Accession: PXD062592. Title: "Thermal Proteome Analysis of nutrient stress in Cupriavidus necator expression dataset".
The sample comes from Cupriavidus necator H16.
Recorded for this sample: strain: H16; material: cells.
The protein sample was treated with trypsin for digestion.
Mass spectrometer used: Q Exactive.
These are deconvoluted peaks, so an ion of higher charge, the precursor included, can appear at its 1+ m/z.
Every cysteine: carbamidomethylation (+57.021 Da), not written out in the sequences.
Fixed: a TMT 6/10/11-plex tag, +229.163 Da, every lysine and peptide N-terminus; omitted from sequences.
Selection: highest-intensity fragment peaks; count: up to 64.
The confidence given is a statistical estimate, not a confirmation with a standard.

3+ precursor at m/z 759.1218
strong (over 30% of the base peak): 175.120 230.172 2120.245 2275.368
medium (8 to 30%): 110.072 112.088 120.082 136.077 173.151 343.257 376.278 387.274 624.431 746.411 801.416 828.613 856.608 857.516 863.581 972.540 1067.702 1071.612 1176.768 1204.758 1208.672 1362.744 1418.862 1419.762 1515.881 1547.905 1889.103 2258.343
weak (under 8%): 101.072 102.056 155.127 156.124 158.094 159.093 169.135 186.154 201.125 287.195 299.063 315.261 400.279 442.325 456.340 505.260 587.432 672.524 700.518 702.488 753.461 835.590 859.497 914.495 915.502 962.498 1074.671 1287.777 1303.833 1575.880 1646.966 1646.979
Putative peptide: GIKVPNHVDEVLEIVR - very high
Modifications: only the fixed ones
Chemical formula: C97[13C]8H177N25[15N]2O28
Theoretical neutral mass: 2274.3465 Da
Mass error: -1.3 ppm
Share of listed intensity explained: 60%
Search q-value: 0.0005
From protein: thioredoxin-dependent peroxiredoxin (H16_A2269, Q0K9F5)
Protein's organism: Cupriavidus necator
Measured neutral mass: 2274.344 Da
Stretches of unproven order: K3-V4, P5-N6, L12-E13, I14-V15
Peak identities: 102.056 is imm E, 110.072 is imm H, 112.088 is imm R-NH3, 158.094 is y1-NH3, 175.120 is y1, 230.172 is cleaved tag, 287.195 is b1, 387.274 is y3, 400.279 is b2, 828.613 is a4, 856.608 is b4, 857.516 is y7, 972.540 is y8, 1067.702 is b6, 1071.612 is y9, 1176.768 is a7, 1204.758 is b7, 1208.672 is y10, 1303.833 is b8, 1418.862 is b9, 1419.762 is y12, 1547.905 is b10, 1646.966 is b11, 1889.103 is b13, 2275.368 is precursor